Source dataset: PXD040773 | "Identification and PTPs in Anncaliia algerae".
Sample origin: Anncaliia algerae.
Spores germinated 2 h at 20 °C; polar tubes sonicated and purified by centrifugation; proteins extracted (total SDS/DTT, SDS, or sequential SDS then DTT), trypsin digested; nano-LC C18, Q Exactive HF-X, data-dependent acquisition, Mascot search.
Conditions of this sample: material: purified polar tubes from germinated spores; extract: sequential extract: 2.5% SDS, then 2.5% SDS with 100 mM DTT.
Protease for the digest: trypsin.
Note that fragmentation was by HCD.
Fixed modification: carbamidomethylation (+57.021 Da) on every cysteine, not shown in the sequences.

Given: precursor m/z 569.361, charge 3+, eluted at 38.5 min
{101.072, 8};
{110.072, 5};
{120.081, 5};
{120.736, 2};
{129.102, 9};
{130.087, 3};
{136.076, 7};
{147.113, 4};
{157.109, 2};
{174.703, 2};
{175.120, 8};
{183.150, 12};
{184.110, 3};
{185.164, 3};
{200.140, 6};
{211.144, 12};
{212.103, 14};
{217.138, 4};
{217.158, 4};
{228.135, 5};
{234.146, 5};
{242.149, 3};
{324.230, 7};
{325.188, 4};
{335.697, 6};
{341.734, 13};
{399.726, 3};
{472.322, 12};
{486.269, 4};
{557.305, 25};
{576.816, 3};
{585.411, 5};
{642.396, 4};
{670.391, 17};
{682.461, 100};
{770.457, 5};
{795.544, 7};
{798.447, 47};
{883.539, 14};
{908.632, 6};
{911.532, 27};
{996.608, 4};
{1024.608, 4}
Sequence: RLSEALQIIPIILAR
Match confidence: 99%
Intensity explained: 79%
Protein: T-complex protein 1 subunit gamma (H312_01014, A0A059F3Q1)
Organism: Anncaliia algerae
Observed mass: 1705.061 Da
Order not fixed by the main ion series: R1-E4, I12-A14
Peak assignments:
| m/z | ion |
|---|---|
| 101.072 | immonium Q |
| 157.109 | y1-H2O |
| 175.120 | y1 |
| 183.150 | internal-IP-CO |
| 211.144 | internal-IP |
| 242.149 | internal-LQ |
| 324.230 | internal-IIP |
| 335.697 | b6 2+ |
| 341.734 | y6 2+ |
| 399.726 | b7 2+ |
| 472.322 | y4 |
| 486.269 | b4 |
| 557.305 | b5 |
| 585.411 | y5 |
| 642.396 | a6 |
| 670.391 | b6 |
| 682.461 | y6 |
| 770.457 | a7 |
| 795.544 | y7 |
| 798.447 | b7 |
| 883.539 | a8 |
| 908.632 | y8 |
| 911.532 | b8 |
| 1024.608 | b9 |